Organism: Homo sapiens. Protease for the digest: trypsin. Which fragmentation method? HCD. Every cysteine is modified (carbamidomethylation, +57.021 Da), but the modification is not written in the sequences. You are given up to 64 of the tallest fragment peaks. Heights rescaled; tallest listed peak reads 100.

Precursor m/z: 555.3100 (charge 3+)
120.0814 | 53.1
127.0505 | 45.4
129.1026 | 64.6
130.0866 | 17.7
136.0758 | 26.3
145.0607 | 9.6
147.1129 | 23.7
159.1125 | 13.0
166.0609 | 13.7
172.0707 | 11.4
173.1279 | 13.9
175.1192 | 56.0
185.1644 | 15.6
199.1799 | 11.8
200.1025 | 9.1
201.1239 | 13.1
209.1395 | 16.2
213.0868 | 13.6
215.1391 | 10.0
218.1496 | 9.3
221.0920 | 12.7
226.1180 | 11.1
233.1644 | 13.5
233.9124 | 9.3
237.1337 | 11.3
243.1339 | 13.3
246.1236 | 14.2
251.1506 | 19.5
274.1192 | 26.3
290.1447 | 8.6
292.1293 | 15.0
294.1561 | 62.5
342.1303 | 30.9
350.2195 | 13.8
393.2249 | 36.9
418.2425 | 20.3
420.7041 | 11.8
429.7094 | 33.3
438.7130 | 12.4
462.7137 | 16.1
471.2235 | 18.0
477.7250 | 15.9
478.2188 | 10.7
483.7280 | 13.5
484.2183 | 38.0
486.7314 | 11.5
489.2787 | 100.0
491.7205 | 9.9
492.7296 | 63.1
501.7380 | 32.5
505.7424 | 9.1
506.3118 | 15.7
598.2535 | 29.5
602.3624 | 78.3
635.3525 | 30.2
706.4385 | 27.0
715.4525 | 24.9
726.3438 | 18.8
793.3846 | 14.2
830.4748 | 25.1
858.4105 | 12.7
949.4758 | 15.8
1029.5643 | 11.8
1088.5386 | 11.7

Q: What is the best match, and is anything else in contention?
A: [+43.0058]-IHVLEAQDLIAKDR
Probability correct: 99%

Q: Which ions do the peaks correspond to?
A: 489.2787 is y4; 602.3624 is y5; 129.1026 is a1; 294.1561 is b2; 175.1192 is y1; 393.2249 is b3; 635.3525 is b5; 830.4748 is y7; 715.4525 is y6; 418.2425 is y3; 949.4758 is b8; 506.3118 is b4; 350.2195 is HVL internal; 1029.5643 is y9; 290.1447 is y2